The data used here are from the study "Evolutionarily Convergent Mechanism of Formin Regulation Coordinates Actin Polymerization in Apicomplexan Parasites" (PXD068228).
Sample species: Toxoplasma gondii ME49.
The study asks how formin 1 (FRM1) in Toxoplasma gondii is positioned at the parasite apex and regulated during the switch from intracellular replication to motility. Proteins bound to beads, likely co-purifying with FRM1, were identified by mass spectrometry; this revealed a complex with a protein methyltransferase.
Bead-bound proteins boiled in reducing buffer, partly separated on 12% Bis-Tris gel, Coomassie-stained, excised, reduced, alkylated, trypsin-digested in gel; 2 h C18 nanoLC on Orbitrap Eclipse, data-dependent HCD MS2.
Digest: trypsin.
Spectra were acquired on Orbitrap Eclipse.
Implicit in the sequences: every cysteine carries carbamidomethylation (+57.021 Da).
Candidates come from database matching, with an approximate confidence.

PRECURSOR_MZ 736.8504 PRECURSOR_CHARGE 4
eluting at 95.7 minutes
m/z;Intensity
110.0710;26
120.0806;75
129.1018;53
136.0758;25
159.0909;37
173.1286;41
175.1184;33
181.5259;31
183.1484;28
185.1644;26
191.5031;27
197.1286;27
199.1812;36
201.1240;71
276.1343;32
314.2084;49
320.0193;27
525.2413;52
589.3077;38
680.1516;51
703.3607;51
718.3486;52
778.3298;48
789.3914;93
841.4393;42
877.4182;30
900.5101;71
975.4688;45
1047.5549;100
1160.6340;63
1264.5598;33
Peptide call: KVSESYRPDVMIFQECWAEEVWR
ID confidence: very likely
Mods: only the fixed ones
Formula: C132H194N34O39S2
Monoisotopic mass: 2943.3684 Da
Share of listed intensity explained: 34%
Bond coverage: 7 of 22
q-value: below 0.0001
Protein: Endonuclease/exonuclease/phosphatase family protein (TGME49_249030, A0A125YSS0)
Neutral mass: 2943.372 Da
Order not fixed by the main ion series: K1-I12, F13-Q14, E15-C16, E20-W22
What each peak is:
- 175.1184: y1
- 589.3077: y4
- 718.3486: y5
- 789.3914: y6
- 975.4688: y7
- 1264.5598: y9
- 703.3607: b12²⁺
- 120.0806: immonium F
- 136.0758: immonium Y
- 159.0909: immonium W